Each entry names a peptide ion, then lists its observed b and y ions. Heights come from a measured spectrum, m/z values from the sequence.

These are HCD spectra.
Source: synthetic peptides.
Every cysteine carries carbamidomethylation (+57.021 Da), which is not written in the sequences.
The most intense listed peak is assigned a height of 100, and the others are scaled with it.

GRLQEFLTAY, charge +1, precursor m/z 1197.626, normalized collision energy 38
182.081; 13 y1
214.130; 74 b2
327.214; 54 b3
354.166; 35 y3
455.272; 22 b4
584.315; 100 b5
731.383; 41 b6
844.468; 22 b7
945.515; 20 b8
1016.552; 26 b9

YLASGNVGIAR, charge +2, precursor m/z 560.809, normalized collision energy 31
175.119; 9 y1
246.156; 4 y2
277.155; 36 b2
348.192; 6 b3
359.240; 2 y3
387.217; 2 y8(2+)
416.262; 11 y4
435.224; 1 b4
515.330; 4 y5
629.373; 4 y6
686.394; 15 y7
773.426; 35 y8
844.464; 100 y9
957.548; 5 y10

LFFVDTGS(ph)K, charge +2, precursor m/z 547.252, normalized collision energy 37
147.113; 100 y1
261.160; 81 b2
472.180; 28 y4
587.207; 38 y5
833.344; 36 y7

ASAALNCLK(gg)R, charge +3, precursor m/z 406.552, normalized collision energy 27
159.076; 51 b2
175.119; 28 y1
230.114; 29 b3
301.151; 9 b4
345.689; 10 y4(2+)
402.711; 24 y5(2+)
414.235; 4 b5
417.257; 51 y2
459.253; 33 y6(2+)
494.771; 22 y7(2+)
530.341; 35 y3
573.806; 7 y9(2+)
690.372; 65 y4
804.414; 100 y5
917.499; 25 y6
988.536; 9 y7